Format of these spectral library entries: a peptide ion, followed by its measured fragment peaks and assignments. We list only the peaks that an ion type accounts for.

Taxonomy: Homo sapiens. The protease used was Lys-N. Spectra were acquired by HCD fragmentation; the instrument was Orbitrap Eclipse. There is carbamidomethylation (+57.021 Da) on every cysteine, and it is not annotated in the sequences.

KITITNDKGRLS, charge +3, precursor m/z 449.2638
552.803 -> I=100 <y10++>
890.467 -> I=74 <y8>
187.144 -> I=58 <int(IT-CO)>
609.344 -> I=47 <y11++>
432.255 -> I=46 <y4>
445.737 -> I=44 <y8++>
560.349 -> I=30 <y5>
789.419 -> I=28 <y7>
215.138 -> I=28 <int(IT)>
443.588 -> I=22 <parent-NH3+++>
502.279 -> I=22 <y9++>
675.373 -> I=21 <y6>
1003.551 -> I=14 <y9>
544.293 -> I=14 <y10-NH3++>
873.444 -> I=12 <y8-NH3>
543.798 -> I=11 <y10-H2O++>
600.838 -> I=9 <y11-H2O++ iso1>
600.340 -> I=8 <y11-H2O++>
772.388 -> I=7 <y7-NH3>
338.194 -> I=7 <y6++>
225.159 -> I=6 <b2-NH3>
395.213 -> I=6 <y7++>
872.463 -> I=6 <y8-H2O>
197.128 -> I=6 <int(IT-H2O)>
272.166 -> I=6 <y5-NH3++>
242.186 -> I=5 <b2>
1104.601 -> I=5 <y10>
214.192 -> I=5 <a2>
331.124 -> I=5 <int(TND)>
437.225 -> I=4 <y8-NH3++>
493.274 -> I=4 <y9-H2O++>
280.678 -> I=4 <y5++>
224.175 -> I=4 <b2-H2O>
386.699 -> I=4 <y7-NH3++>
216.098 -> I=3 <int(TN)>
786.429 -> I=3 <b7>
986.520 -> I=3 <y9-NH3>
436.734 -> I=3 <y8-H2O++>
456.317 -> I=3 <b4>
343.234 -> I=3 <b3>
316.186 -> I=2 <int(TIT)>
326.208 -> I=2 <b3-NH3>
654.381 -> I=2 <b6-NH3>
658.349 -> I=2 <y6-NH3>
539.357 -> I=2 <b5-H2O>
375.233 -> I=2 <y3>
769.414 -> I=2 <b7-NH3>
315.237 -> I=2 <a3>
Probability: 99%

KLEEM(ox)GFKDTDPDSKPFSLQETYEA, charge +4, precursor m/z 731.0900
136.076 -> I=100 <imm. Y>
201.087 -> I=54 <y2-H2O>
655.797 -> I=43 <b11++>
120.081 -> I=18 <imm. F>
293.113 -> I=16 <int(YE)>
1310.602 -> I=16 <b11>
265.118 -> I=13 <int(TY)>
761.849 -> I=13 <b13++>
728.005 -> I=11 <b19+++>
213.087 -> I=10 <int(DP)>
814.047 -> I=10 <b21+++ iso1>
805.366 -> I=10 <b14++>
869.412 -> I=9 <b15++>
851.392 -> I=9 <b7>
547.762 -> I=9 <b9++>
217.134 -> I=8 <int(PF-CO)>
647.299 -> I=8 <b5>
847.400 -> I=8 <b22+++>
258.108 -> I=7 <int(QE)>
1091.524 -> I=7 <b19++>
661.308 -> I=7 <b17+++>
219.096 -> I=7 <y2>
691.335 -> I=7 <y12-H2O++>
796.361 -> I=6 <b14-H2O++>
813.712 -> I=6 <b21+++>
573.305 -> I=6 <int(PFSLQ)>
770.704 -> I=6 <b20+++>
237.123 -> I=6 <int(TY-CO)>
245.128 -> I=6 <int(PF)>
690.325 -> I=5 <b18+++>
201.123 -> I=5 <int(SL)>
173.130 -> I=5 <int(SL-CO)>
1034.987 -> I=5 <b18++>
853.410 -> I=5 <y7>
646.793 -> I=4 <b11-H2O++>
244.128 -> I=4 <int(KD)>
Probability: 99%